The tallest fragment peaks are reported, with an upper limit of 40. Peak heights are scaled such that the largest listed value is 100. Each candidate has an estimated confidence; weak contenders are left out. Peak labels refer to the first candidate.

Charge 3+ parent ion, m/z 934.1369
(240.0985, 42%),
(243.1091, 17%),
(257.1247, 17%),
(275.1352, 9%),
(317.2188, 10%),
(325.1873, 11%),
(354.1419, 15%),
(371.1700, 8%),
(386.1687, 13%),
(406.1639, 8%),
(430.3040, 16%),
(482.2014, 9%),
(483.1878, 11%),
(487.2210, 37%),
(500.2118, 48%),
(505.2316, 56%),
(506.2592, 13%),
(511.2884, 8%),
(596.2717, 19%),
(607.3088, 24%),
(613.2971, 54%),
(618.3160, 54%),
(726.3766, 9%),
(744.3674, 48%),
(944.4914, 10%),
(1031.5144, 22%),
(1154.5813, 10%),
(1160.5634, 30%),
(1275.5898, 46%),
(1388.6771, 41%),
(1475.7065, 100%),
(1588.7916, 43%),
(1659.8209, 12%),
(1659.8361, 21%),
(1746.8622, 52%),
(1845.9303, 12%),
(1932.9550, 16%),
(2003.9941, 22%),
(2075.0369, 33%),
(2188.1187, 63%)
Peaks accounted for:
| m/z | ion |
|---|---|
| 506.2592 | y_6+ |
| 607.3088 | y_7+ +T |
| 744.3674 | y_8+ +H |
| 944.4914 | y_10+ +TV |
| 1031.5144 | y_11+ +S |
| 1160.5634 | y_12+ +E |
| 1275.5898 | y_13+ +D |
| 1388.6771 | y_14+ +L |
| 1475.7065 | y_15+ +S |
| 1588.7916 | y_16+ +L |
| 1659.8209 | y_17+ +A |
| 1746.8622 | y_18+ +S |
| 1845.9303 | y_19+ +V |
| 1932.9550 | y_20+ +S |
| 2003.9941 | y_21+ +A |
| 2075.0369 | y_22+ +A |
| 2188.1187 | y_23+ +L |
| 386.1687 | b_3+ +(ac)-SQQ |
| 500.2118 | b_4+ +N |
| 613.2971 | b_5+ +I |
| 726.3766 | b_6+ +L |
| 240.0985 | b_2-H2O+ |
| 482.2014 | b_4-H2O+ |
| 483.1878 | b_4-NH3+ |
| 596.2717 | b_5-NH3+ |
| 243.1091 | int QN |
| 257.1247 | int QQ |
| 371.1700 | int QQN |
What it could be:
1. (ac)-SQQNILAASVSALSLDESTVHTGGASSK (99%)
PTMs: acetylation on the N-terminus | Cleavages seen: 19 of 27 | Protein match: SED5-binding protein 3 (SFB3, P38810) | Location: 2-29 | Order taken from the database: S1-Q3, T19-V20, G23-K28

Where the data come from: Species sampled: Saccharomyces cerevisiae. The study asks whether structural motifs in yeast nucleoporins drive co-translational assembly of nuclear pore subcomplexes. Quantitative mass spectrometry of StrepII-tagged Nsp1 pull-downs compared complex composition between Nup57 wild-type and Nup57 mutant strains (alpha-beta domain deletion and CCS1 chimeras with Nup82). Strep-Tactin affinity pull-down eluates reduced (TCEP), alkylated (IAA), S-trap tryptic digestion, OASIS desalting; nano-LC C18 (50 cm) 90 min gradient, data-dependent HCD on Orbitrap Fusion Lumos. Sample conditions: material: affinity pull-down eluate. Digestion protease: trypsin. Which instrument? Orbitrap Fusion Lumos. Fragments with a clear isotope pattern were recalculated as singly charged ions.